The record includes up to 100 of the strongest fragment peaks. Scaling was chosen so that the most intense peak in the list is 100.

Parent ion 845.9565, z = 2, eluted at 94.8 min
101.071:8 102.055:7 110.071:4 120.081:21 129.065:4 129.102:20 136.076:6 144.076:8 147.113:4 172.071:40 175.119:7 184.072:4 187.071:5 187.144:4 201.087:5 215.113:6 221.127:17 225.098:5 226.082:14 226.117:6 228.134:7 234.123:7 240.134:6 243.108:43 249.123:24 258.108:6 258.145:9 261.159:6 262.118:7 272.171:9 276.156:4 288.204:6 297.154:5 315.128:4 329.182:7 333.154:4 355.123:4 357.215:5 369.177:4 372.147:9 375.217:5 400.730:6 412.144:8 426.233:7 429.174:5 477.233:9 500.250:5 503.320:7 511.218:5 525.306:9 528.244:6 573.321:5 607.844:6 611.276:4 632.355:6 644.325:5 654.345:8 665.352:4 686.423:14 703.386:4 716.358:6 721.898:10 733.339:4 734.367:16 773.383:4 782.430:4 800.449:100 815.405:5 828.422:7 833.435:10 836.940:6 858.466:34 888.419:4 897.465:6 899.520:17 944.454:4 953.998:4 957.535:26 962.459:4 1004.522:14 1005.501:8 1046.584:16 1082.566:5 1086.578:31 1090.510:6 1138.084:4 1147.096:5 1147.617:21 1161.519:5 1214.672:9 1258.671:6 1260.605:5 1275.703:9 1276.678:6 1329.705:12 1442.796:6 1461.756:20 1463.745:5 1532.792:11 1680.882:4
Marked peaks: 102.06 is imm E; 120.08 is imm F; 175.12 is y1; 221.13 is a2; 249.12 is b2; 272.17 is y2; 357.22 is int(LDK); 477.23 is b4; 607.84 is y11^2; 665.35 is y12^2; 686.42 is y6; 716.36 is b6-H2O; 721.90 is y13^2; 734.37 is b6; 833.44 is b7; 836.94 is precursor-H2O^2; 858.47 is y8; 957.54 is y9; 1005.50 is b9; 1086.58 is y10; 1214.67 is y11; 1329.71 is y12; 1442.80 is y13
Proposed sequence: TFLDKEVGDLSTLPR, 99%
Monoisotopic mass: 1689.8938 Da; Precursor error: +2.8 ppm; Neutral mass: 1689.898 Da
Apparently also in the isolation window: NGAEGVTLNFAGEQTFVPAEKVEK [z=3] - 147.11 is y1; 172.07 is b2; 243.11 is b3; 276.16 is y2; 429.17 is b5; 503.32 is y4; 528.24 is b6; 800.45 is y7; 899.52 is y8; 1046.58 is y9; 1461.76 is y13; 1532.79 is y14

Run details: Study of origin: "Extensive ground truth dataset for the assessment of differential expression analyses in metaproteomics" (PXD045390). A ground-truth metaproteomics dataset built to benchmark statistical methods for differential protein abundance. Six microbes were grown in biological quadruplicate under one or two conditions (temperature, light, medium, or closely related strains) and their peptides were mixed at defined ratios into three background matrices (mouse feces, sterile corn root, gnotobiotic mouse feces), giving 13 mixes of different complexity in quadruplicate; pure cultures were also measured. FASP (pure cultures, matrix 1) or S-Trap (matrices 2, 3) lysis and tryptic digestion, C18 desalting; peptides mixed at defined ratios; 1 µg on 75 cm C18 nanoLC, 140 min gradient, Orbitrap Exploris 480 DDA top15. The protease used was trypsin. For these measurements the instrument was Orbitrap Exploris 480 and fragmentation was done by HCD.